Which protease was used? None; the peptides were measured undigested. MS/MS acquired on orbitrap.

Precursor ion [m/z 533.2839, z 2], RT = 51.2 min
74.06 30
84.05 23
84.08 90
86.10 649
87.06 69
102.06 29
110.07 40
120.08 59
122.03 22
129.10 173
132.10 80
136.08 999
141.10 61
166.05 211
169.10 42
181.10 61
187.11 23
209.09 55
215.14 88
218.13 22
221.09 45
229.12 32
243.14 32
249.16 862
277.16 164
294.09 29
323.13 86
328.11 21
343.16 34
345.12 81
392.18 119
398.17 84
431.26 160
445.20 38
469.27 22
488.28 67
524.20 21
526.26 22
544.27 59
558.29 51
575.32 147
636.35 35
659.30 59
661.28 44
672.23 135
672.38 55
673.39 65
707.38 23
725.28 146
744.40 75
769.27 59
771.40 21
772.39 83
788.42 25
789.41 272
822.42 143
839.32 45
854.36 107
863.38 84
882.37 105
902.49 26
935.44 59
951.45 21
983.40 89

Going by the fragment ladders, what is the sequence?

Precursor m/z = 533.2839, charge = 2+, neutral mass = 1064.553 Da.

The y ions, taken from the C-terminus, build up from water plus a proton (19.018):
y1 132.10: +113.08 = L/I
y? 488.28: +356.18 = a gap of unknown composition
y? 575.32: +87.04 = S
y? 789.41: +214.09 = a gap (could be D + V, in either order)
y? 902.49: +113.08 = L/I
Remainder from the last y ion to MH+: 163.07 = Y

b ions in order from the N-terminus, measured from a proton (1.007):
b2 277.16: +276.15 = a gap (could be L/I + Y, in either order)
b3 392.18: +115.02 = D

Joining the ladders at b 392.18 and y 575.32: 99.07 = V

The steps fix YLDVS[gap 356.18]L, where a mass stands for residues that they leave open. Mass does not tell L from I, so L stands for either.

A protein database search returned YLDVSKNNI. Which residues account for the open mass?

356.18: KNN, 356.181 by calculation
Calculated mass 1064.550 Da; observed 1064.553 Da.

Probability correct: 99%
Peak assignments: 132.10 -> y1 +I; 488.28 -> y4 +KNN; 575.32 -> y5 +S; 789.41 -> y7 +DV; 902.49 -> y8 +L; 277.16 -> b2 +YL; 392.18 -> b3 +D; 229.12 -> y2-NH3; 343.16 -> y3-NH3; 558.29 -> y5-NH3; 771.40 -> y7-H2O; 772.39 -> y7-NH3; 249.16 -> a2; 169.10 -> internal VS-H2O; 187.11 -> internal VS; 84.08 -> imm K-NH3; 86.10 -> imm L/I; 87.06 -> imm N; 136.08 -> imm Y